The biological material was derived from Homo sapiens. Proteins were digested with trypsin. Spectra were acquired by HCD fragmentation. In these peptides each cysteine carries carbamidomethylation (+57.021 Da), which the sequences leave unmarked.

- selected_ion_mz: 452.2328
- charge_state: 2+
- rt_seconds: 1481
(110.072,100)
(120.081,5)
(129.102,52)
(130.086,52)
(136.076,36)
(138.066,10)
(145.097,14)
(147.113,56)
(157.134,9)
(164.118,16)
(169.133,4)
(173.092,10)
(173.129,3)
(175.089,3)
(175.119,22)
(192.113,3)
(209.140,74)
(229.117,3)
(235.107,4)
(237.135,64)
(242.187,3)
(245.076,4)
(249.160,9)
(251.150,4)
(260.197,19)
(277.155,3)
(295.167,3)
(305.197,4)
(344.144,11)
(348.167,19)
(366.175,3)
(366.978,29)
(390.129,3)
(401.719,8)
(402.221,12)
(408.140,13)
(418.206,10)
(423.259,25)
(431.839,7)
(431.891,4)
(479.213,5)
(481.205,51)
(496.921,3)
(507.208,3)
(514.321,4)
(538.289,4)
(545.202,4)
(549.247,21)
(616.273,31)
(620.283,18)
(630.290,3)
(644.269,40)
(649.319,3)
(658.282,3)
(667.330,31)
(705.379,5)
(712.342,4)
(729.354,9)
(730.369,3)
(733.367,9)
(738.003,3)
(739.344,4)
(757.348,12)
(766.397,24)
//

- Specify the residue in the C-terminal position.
  Lysine, written K.

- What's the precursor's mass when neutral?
  By the relation M = (m/z − 1.00728) × 2, M is 902.451 Da.

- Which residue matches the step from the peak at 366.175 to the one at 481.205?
  The gap is 115.030, which matches asparagine (N) with deamidation, residue mass 115.027.

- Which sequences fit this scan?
  - HVEN(+0.98)YLK, 99%

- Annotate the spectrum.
  Imm-H: 110.072
y1-H2O: 129.102
y1-NH3: 130.086
Imm-Y: 136.076
y1: 147.113
a2: 209.140
internal-VE: 229.117
b2: 237.135
y2-H2O: 242.187
internal-EN(+0.98): 245.076
internal-YL-CO: 249.160
y2: 260.197
internal-YL: 277.155
internal-VEN(+0.98): 344.144
b3-H2O: 348.167
b3: 366.175
internal-EN(+0.98)Y-H2O: 390.129
internal-EN(+0.98)Y: 408.140
y3: 423.259
b4: 481.205
internal-VEN(+0.98)Y: 507.208
y4: 538.289
a5: 616.273
b5: 644.269
y5-H2O: 649.319
y5: 667.330
a6: 729.354
b6-H2O: 739.344
b6: 757.348
y6: 766.397

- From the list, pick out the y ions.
  y1, y2, y3, y4, y5 and y6.